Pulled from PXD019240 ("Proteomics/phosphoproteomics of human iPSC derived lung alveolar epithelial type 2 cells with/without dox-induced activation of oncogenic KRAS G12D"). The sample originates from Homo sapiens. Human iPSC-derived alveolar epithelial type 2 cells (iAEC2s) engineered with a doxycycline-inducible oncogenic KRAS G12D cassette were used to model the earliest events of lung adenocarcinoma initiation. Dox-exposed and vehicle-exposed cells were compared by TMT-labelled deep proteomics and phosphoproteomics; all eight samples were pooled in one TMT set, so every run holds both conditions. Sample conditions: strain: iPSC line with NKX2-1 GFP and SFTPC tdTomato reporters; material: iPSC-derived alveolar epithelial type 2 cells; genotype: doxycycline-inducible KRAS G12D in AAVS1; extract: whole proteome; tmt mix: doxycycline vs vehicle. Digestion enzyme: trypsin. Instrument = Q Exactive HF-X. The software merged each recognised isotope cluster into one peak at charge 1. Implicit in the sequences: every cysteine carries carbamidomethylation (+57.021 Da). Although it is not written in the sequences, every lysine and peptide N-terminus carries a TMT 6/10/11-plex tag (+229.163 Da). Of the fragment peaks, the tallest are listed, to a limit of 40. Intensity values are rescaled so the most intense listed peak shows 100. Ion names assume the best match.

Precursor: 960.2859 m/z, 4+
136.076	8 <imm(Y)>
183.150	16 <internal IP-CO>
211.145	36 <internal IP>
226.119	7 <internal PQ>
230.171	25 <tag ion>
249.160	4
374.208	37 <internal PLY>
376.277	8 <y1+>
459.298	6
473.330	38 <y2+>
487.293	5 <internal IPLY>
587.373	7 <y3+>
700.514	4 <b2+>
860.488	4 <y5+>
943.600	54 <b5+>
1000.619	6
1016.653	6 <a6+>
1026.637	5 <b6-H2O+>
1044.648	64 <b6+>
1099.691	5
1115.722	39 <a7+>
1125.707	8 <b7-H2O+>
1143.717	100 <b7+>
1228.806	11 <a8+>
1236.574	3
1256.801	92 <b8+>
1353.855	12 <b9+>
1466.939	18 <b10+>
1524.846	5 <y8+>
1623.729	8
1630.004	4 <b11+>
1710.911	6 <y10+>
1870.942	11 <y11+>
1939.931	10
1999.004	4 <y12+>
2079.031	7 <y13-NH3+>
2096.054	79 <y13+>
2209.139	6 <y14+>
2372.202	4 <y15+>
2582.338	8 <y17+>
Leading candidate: LKAGDTVIPLYIPQCGECKFCLNPK (confidence 99%)
Elemental formula: C162[13C]16H289N37[15N]4O45S3 | Precursor mass error: -0.6 ppm | Explained intensity: 95% | Cleavages seen: 17 of 24 | Taxon: Homo sapiens